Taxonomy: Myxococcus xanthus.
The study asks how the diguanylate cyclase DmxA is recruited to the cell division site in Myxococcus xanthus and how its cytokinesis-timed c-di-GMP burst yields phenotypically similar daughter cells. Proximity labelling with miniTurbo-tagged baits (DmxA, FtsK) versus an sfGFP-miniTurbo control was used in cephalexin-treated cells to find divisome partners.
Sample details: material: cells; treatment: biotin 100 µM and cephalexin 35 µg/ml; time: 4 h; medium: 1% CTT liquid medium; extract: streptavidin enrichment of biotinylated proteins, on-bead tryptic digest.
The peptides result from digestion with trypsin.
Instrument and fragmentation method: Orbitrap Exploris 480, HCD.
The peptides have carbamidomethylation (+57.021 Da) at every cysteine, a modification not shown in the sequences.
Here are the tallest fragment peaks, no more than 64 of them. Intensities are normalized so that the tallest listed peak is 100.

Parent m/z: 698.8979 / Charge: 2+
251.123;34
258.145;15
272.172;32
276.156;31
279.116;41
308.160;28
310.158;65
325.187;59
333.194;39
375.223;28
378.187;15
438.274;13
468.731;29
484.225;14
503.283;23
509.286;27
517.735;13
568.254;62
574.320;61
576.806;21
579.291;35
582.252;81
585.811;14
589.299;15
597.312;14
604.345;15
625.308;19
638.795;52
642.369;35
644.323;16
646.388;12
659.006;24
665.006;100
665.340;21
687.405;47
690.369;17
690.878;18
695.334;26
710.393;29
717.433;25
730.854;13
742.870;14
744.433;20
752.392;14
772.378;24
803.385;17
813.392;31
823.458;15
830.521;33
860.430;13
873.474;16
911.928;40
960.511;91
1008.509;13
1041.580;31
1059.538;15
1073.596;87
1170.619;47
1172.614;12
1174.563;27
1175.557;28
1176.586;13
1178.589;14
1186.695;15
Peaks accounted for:
276.156: y2 +EK
375.223: y3 +V
503.283: y4 +Q
574.320: y5 +A
687.405: y6 +I
1041.580: y7 +K[+226.0776]
1170.619: y8 +E
585.811: y8^2
710.393: b4
258.145: y2-18
576.806: y8-18^2
Peptide call: LLEK[+226.0776]IAQVEK
Estimated probability: 90%
Modified residues: biotinylation on K4
Molecular formula: C63H109N15O18S
Monoisotopic mass: 1395.7796 Da
Precursor error: +1.2 ppm
Intensity explained: 18%
Neutral mass: 1395.781 Da